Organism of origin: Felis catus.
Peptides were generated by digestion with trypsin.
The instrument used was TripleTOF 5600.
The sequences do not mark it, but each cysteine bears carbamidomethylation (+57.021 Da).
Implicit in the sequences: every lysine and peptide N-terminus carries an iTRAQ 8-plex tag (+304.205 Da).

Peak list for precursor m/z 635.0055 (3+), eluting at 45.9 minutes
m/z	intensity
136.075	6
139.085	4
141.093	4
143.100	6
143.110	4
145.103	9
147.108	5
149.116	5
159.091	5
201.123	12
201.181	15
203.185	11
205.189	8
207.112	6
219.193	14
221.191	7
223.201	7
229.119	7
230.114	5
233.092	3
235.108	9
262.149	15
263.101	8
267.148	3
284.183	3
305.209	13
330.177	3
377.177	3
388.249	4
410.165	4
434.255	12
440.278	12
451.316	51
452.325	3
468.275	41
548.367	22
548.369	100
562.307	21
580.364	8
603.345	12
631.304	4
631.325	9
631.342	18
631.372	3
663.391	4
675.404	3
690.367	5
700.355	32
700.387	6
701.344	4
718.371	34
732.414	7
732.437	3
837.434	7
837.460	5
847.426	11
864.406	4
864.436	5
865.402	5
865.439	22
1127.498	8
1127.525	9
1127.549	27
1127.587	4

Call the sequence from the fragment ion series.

Precursor m/z 635.0055 at 3+ works out to 1901.995 Da neutral mass.

The y series is read from the C-terminus and starts from water plus a proton (19.018):
y1 451.316: +432.298 = K(+304.21)
y2 548.369: +97.053 = P
y3 663.391: +115.022 = D
Gap from the last y ion to MH+: 1239.61 = a stretch that the mass alone does not identify

b series, read from the N-terminus, starting from a proton (1.007):
b1 468.275: +467.268 = Y with the terminal +304.21
b2 631.342: +163.067 = Y
b3 718.371: +87.029 = S
b4 865.439: +147.068 = F
b6 1127.525: +262.086 = a gap that fits D + F, or M + M (order open)

Across the two ladders, b 1127.525 to the complement of y 663.391: 113.09 = L/I

The steps fix YYSF[gap 262.086]LDPK, where a mass stands for residues that they leave open. Read L as L or I.

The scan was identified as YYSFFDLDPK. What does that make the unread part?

FD accounts for the 262.086 gap (calc. 262.095).
Peptide mass: 1902.002 Da (calculated).

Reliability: very high, 99%
Fragment assignments: 451.316: y1, 548.369: y2, 663.391: y3, 468.275: b1, 631.342: b2, 718.371: b3, 865.439: b4, 1127.525: b6, 700.355: b3-H2O, 847.426: b4-H2O, 440.278: a1, 603.345: a2, 690.367: a3, 201.123: int(DL-CO), 207.112: int(SF-CO), 229.119: int(DL), 235.108: int(SF), 263.101: int(FD), 136.075: immonium Y